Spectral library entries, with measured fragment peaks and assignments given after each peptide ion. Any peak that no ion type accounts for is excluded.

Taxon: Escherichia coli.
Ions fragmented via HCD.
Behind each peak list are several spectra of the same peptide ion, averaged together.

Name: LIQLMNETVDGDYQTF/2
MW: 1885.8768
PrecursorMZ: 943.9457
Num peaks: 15
136.08 999 imm(Y)
166.09 579 y1
199.18 325 a2
227.18 197 b2
230.11 210 internal QT
249.12 162 y2-H2O
267.13 702 y2
288.08 194 internal DGD
292.13 280 internal YQ
355.23 879 b3
377.18 224 y3-H2O
395.19 72 y3
468.32 288 b4
599.36 104 b5
842.45 129 b7
Est. probability: 99%

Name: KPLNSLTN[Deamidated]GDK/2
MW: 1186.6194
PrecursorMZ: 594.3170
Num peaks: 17
129.10 999 y1-H2O
130.09 319 y1-NH3
147.11 380 y1
226.15 207 b2
262.14 242 y2
319.16 538 y3
321.23 238 b3-H2O
434.19 426 y4
530.27 381 y10^2
535.23 228 y5
585.32 169 prec-H2O^2
585.81 348 prec-NH3^2
735.35 157 y7
849.39 302 y8
962.48 327 y9
1041.52 213 b10
1059.53 590 y10
Est. probability: 99%